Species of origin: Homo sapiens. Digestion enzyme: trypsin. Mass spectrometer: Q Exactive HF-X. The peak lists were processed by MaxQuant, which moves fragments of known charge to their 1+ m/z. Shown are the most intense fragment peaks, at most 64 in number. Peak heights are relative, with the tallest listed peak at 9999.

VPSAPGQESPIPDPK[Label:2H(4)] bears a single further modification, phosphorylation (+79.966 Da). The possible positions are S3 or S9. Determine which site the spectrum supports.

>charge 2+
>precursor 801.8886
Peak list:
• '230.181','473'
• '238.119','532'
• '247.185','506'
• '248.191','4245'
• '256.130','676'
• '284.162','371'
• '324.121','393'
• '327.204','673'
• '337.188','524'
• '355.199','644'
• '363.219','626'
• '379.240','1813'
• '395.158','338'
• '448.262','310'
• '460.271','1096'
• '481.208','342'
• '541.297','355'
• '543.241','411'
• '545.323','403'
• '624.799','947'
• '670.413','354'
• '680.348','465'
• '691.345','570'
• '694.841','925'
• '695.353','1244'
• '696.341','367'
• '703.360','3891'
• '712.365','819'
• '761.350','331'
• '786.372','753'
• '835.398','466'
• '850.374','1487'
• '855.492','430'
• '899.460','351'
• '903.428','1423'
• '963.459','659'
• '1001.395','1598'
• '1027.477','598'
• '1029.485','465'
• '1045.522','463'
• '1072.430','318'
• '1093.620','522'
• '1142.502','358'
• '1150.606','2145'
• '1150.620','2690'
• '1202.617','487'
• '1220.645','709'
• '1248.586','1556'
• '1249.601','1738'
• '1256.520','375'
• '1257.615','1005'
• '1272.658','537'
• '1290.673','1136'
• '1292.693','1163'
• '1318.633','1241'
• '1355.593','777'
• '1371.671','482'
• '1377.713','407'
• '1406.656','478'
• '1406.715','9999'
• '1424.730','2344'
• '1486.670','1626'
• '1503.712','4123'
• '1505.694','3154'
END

The modification resides on S9; written in full, VPSAPGQES[Phospho]PIPDPK[Label:2H(4)]. For b4 at 355.199, y11++ at 624.799 and y11 at 1248.586, S9 gives a match and placement on S3 gives none.

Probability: 0.99
Assignments:
* 230.18 = y2-H2O
* 238.12 = PSA-H2O internal
* 248.19 = y2
* 256.13 = PSA internal
* 284.16 = b3
* 327.20 = a4
* 337.19 = b4-H2O
* 355.20 = b4
* 363.22 = y3
* 460.27 = y4
* 624.80 = y11++
* 670.41 = y6
* 835.40 = b9-H3PO4
* 1150.61 = y11-H3PO4
* 1248.59 = y11
* 1257.62 = b13-H3PO4
* 1355.59 = b13
* 1406.66 = y13
* 1486.67 = y14-NH3
* 1503.71 = y14